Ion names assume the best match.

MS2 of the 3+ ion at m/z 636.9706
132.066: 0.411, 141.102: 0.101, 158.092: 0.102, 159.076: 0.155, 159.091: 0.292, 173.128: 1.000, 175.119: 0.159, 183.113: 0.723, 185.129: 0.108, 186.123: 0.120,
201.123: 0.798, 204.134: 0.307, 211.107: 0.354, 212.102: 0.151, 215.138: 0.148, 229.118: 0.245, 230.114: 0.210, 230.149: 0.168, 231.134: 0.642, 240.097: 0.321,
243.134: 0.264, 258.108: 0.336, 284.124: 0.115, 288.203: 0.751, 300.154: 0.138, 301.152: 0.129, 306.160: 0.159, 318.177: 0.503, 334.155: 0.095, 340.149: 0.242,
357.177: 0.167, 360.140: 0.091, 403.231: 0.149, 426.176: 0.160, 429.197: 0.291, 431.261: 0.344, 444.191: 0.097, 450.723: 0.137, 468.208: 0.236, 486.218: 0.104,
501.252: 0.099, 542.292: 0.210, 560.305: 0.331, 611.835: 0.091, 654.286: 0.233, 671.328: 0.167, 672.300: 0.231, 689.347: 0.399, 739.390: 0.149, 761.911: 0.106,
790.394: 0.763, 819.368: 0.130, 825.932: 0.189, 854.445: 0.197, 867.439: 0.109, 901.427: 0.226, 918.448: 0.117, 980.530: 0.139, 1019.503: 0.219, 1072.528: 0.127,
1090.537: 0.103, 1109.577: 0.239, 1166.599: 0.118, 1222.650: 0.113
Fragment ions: no assignments
Candidate sequences: no peptide assigned
Neutral mass: 1907.890 Da

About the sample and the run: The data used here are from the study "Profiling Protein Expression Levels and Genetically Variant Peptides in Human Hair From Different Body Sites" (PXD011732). Biological source: Homo sapiens. Proteolytic enzyme: trypsin. The instrument in this experiment was Q Exactive; ions were fragmented by HCD.